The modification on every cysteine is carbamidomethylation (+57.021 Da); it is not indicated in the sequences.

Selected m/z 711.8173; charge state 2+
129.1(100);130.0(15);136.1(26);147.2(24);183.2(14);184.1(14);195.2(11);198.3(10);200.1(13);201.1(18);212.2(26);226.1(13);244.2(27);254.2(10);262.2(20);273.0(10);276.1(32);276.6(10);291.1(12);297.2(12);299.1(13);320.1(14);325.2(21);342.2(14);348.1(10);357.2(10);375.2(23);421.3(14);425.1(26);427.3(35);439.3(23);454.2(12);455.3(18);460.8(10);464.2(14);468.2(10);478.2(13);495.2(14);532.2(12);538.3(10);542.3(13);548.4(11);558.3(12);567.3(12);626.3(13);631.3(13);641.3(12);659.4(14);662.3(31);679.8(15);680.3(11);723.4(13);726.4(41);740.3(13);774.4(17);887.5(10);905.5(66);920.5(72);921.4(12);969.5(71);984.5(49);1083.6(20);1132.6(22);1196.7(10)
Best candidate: M[+15.9949]KYPM[+15.9949]DSIYDK - 0.99
Chemical formula: C62H95N13O21S2 | Mass error: -0.5 ppm | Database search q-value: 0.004 | Neutral mass: 1421.620 Da
Identified fragments:
- y1-18, 129.1
- immonium Y, 136.1
- y1, 147.2
- y2-18, 244.2
- y2, 262.2
- b2, 276.1
- b3-18, 421.3
- y3, 425.1
- b3, 439.3
- y4, 538.3
- y6, 740.3
- y7, 887.5
- y8, 984.5

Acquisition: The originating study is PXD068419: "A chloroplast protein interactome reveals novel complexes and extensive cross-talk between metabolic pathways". Sample origin: Chlamydomonas reinhardtii. Experimental condition: material: cells; genotype: expressing Venus-3xFLAG-tagged chloroplast protein; treatment: anti-FLAG affinity purification; medium: TP medium, air bubbling, 150 umol photons m-2 s-1 light; extract: FLAG pull-down eluate, in-gel tryptic digest. enzyme=trypsin. Spectrometer: Orbitrap Fusion Lumos. MS2 resolution: low (0.5 m/z tolerance).